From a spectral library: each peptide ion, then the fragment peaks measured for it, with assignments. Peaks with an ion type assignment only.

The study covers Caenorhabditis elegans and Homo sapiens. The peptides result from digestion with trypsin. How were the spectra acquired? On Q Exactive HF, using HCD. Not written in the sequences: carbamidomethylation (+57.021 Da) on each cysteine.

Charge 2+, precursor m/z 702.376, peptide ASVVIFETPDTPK
[
120.08; 39 [immonium F]
129.10; 22 [y1-18]
130.09; 11 [y1-17]
147.11; 21 [y1]
159.08; 11 [b2]
171.15; 13 [VV-28 internal]
185.17; 17 [VI-28 internal]
187.11; 8 [SV internal]
199.14; 11 [VV internal]
213.09; 9 [PD internal]
213.16; 10 [VI internal]
226.15; 8 [y2-18]
240.13; 100 [b3-18]
244.17; 34 [y2]
258.14; 65 [b3]
286.18; 7 [SVV internal]
314.13; 16 [TPD internal]
329.22; 21 [a4]
345.21; 18 [y3]
357.21; 36 [b4]
415.18; 7 [TPDT internal]
557.29; 41 [y5]
658.34; 23 [y6]
787.38; 17 [y7]
934.45; 49 [y8]
1047.54; 36 [y9]
1146.61; 12 [y10]
]
Match probability: 99%

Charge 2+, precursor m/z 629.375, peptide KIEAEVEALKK
[
101.11; 7 [a1]
102.06; 6 [immonium E]
129.10; 100 [y1-18]
130.09; 13 [y1-17]
147.11; 24 [y1]
242.19; 8 [b2]
275.21; 8 [y2]
300.16; 4 [AEV internal]
565.33; 4 [y10^2+]
870.46; 6 [b8]
887.53; 6 [y8]
1016.56; 18 [y9]
1129.65; 9 [y10]
]
Match probability: 99%

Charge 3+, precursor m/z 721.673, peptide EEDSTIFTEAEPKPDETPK
[
213.09; 39 [PD internal]
226.15; 49 [y2-18]
231.10; 62 [a2]
241.08; 71 [b2-18]
244.17; 91 [y2]
259.09; 19 [b2]
356.11; 65 [b3-18]
456.25; 24 [y8^2+]
474.26; 21 [y4]
668.33; 39 [y6-18]
671.33; 37 [y12^2+]
686.34; 58 [y6]
744.87; 71 [y13^2+]
801.41; 24 [y14^2+]
911.48; 100 [y8]
1111.56; 24 [y10]
1341.65; 24 [y12]
]
Match probability: 99%

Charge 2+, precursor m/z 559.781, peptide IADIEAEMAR
[
84.04; 4 [immonium E-18]
86.10; 100 [immonium L/I]
102.06; 11 [immonium E]
157.13; 35 [a2]
175.12; 14 [y1]
185.13; 26 [b2]
187.07; 5 [AD internal]
215.14; 4 [IE-28 internal]
243.13; 4 [IE internal]
272.16; 4 [a3]
300.16; 35 [b3]
377.20; 7 [y3]
506.24; 5 [y4]
577.28; 18 [y5]
688.31; 4 [y6-18]
706.32; 28 [y6]
819.40; 15 [y7]
934.43; 32 [y8]
1005.47; 22 [y9]
]
Match probability: 99%